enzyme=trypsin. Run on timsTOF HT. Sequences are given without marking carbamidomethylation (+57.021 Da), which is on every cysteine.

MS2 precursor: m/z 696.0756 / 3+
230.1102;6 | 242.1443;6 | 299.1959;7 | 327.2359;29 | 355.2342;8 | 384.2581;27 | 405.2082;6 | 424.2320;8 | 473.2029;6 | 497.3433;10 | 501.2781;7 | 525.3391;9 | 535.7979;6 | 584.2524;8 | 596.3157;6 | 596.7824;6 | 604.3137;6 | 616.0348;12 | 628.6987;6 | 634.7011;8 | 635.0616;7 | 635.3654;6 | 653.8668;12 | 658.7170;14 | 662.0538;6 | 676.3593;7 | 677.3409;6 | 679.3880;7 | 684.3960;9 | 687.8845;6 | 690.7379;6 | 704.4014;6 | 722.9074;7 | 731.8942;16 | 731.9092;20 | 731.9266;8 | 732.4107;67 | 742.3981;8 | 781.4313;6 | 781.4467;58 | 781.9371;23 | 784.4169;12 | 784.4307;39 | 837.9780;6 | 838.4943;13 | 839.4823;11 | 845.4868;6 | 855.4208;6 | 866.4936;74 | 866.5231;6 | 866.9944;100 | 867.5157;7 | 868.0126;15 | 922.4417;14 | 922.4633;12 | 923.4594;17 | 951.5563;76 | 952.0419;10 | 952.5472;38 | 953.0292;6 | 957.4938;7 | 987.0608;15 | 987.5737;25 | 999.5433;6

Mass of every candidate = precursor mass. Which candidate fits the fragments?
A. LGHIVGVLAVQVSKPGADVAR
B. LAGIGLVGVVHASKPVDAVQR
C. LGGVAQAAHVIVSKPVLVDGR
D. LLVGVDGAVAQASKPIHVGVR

B
Compare the matched b and y ions: 2 for A, 12 for B, 1 for C and 1 for D.

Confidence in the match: 99%
Fragment annotation: 866.9944: y17 2+ isotope, 951.5563: y19 2+, 866.4936: y17 2+, 781.4467: y15 2+, 784.4307: y7, 327.2359: a4, 731.9092: y14 2+, 987.0608: y20 2+, 653.8668: y12 2+, 497.3433: a6, 525.3391: b6, 424.2320: internal-HASK, 355.2342: b4, 634.7011: y19 3+, 722.9074: y14-H2O 2+, 837.9780: y16 2+, 535.7979: y10 2+, 999.5433: y9